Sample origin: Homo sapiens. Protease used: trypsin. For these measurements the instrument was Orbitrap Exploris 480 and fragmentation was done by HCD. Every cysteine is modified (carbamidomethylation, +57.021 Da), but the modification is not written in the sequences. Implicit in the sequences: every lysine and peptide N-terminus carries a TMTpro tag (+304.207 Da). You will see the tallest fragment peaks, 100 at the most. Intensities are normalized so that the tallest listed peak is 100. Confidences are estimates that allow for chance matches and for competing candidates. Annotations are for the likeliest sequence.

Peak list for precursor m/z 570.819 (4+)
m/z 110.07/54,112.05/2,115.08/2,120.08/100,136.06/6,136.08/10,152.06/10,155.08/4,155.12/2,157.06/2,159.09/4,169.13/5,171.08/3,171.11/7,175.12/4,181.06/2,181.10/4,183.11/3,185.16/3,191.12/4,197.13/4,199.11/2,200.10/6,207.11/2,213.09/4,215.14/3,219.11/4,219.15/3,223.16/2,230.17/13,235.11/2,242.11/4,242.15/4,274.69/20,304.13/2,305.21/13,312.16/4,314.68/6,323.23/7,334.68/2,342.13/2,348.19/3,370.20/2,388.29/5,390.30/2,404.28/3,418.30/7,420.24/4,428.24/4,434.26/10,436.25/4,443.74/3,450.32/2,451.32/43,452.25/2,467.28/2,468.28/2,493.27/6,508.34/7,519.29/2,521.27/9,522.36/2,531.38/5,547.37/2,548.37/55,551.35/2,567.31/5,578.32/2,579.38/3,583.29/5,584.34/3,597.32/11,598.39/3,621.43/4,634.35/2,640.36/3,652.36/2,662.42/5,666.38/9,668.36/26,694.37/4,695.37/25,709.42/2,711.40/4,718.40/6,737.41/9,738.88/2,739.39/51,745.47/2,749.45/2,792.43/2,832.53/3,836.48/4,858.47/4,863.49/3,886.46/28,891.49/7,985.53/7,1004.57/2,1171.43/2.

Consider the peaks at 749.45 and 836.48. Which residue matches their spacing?
The peaks are 87.03 apart, matching serine (S) with residue mass 87.03.

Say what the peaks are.
imm(F) 120.08; imm(Y) 136.08; int LG 171.11; int AF-CO 191.12; int GAA 200.10; int YA-CO 207.11; int AF 219.11; int YA 235.11; int LGA 242.15; y2²⁺ 274.69; whole tag 305.21; b1 434.26; y1 451.32; y2 548.37; b2 597.32; a3 640.36; y3 662.42; b3 668.36; a4 711.40; b4 739.39; y4 749.45; y5 836.48; a5 858.47; b5 886.46; b6 985.53

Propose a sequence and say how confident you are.
1. EYAAFVLGAAFSSNPK (prob. 99%)

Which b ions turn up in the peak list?
b1, b2, b3, b4, b5 and b6.

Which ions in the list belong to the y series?
y1, y2, y3, y4 and y5.

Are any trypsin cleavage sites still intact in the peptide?
Zero missed sites.